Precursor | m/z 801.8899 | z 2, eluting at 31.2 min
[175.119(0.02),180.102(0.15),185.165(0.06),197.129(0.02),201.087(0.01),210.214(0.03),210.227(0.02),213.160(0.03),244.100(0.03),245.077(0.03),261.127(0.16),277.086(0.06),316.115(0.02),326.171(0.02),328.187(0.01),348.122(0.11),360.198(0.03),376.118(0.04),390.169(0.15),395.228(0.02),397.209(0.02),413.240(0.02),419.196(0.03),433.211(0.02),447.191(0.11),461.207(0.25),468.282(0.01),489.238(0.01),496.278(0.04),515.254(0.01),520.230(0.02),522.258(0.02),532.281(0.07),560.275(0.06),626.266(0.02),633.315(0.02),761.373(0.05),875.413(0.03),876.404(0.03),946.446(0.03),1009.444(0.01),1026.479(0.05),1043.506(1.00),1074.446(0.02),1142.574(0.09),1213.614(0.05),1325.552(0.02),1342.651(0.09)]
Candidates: {"IM(ox)EAVPANQLC(cam)GQR": "99%"}
Modified residues: oxidation on M2 and carbamidomethylation on C11; Chemical formula: C65H111N21O22S2; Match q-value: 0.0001; Source protein: Slr1259 protein (slr1259, P73799); Position in protein: 215-228; Taxon: Synechocystis sp.
Annotated peaks: 175.119: y(1), 197.129: b(2)-CH4SO, 201.087: internal EA, 261.127: b(2), 277.086: internal M(ox)E, 326.171: b(3)-CH4SO, 348.122: internal M(ox)EA, 360.198: y(3), 390.169: b(3), 397.209: b(4)-CH4SO, 433.211: a(4), 447.191: internal M(ox)EAV, 461.207: b(4), 496.278: b(5)-CH4SO, 520.230: y(4), 522.258: y(9) 2+, 532.281: a(5), 560.275: b(5), 633.315: y(5), 761.373: y(6), 875.413: y(7), 946.446: y(8), 1026.479: y(9)-NH3, 1043.506: y(9), 1142.574: y(10), 1213.614: y(11), 1342.651: y(12)

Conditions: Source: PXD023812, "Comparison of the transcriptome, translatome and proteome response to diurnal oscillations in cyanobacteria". The biological source of the sample is Synechocystis sp. PCC 6803 substr. GT-I. The peptides result from digestion with trypsin. Run on Q Exactive HF, fragmented with HCD.